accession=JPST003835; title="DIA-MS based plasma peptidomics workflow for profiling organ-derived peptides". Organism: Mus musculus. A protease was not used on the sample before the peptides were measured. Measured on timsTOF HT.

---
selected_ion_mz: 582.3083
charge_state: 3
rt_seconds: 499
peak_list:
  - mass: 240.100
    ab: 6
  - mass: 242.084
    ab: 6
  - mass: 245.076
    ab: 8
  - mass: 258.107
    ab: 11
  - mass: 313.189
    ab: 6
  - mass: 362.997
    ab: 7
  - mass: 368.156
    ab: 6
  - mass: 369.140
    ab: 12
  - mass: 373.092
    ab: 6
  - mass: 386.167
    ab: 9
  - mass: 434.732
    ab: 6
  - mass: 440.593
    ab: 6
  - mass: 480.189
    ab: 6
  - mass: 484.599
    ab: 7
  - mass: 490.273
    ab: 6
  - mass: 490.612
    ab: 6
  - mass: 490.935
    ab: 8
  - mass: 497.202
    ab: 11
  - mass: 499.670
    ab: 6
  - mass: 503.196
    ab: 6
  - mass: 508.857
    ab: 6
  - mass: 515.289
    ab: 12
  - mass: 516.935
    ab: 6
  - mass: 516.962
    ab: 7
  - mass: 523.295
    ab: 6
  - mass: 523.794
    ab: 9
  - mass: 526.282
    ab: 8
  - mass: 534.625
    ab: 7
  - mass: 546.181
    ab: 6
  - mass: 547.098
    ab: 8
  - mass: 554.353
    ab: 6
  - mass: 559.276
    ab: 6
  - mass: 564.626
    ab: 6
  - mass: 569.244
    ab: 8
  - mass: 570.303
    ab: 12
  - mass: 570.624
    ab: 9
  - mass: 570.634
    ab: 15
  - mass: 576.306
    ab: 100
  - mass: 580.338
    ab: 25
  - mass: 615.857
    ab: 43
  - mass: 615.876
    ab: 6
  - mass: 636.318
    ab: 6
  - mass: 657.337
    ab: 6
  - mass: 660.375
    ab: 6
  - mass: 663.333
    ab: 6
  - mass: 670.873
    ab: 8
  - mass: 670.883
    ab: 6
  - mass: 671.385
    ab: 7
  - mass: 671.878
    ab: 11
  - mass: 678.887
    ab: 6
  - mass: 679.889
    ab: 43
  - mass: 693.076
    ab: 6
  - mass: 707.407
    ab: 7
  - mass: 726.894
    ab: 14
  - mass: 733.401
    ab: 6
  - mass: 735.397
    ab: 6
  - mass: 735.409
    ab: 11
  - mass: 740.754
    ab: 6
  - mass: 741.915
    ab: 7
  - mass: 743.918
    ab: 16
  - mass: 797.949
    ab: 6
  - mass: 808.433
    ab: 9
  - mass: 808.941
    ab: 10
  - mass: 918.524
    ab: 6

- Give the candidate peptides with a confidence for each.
  EEQQALQKKLKGTED - 99%

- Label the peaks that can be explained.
  245.08,y2-H2O
258.11,EQ internal
313.19,QAL internal
368.16,EQQ-H2O internal
369.14,b3-H2O
386.17,EQQ internal
497.20,b4-H2O
515.29,y9-NH3++
523.79,y9++
576.31,precursor-H2O+++
580.34,y10++
615.86,y11++
670.88,y12-H2O++
671.39,y12-H2O++ 13C
679.89,y12++
733.40,b13-NH3++
735.40,y13-NH3++
741.92,b13++
743.92,y13++
808.43,y14++
808.94,y14++ 13C
918.52,y8

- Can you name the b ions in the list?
  b13.

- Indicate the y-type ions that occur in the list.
  y8, y9, y10, y11, y12, y13 and y14.

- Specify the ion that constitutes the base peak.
  The signal at m/z 576.306 is annotated precursor-H2O+++: the whole peptide after loss of water.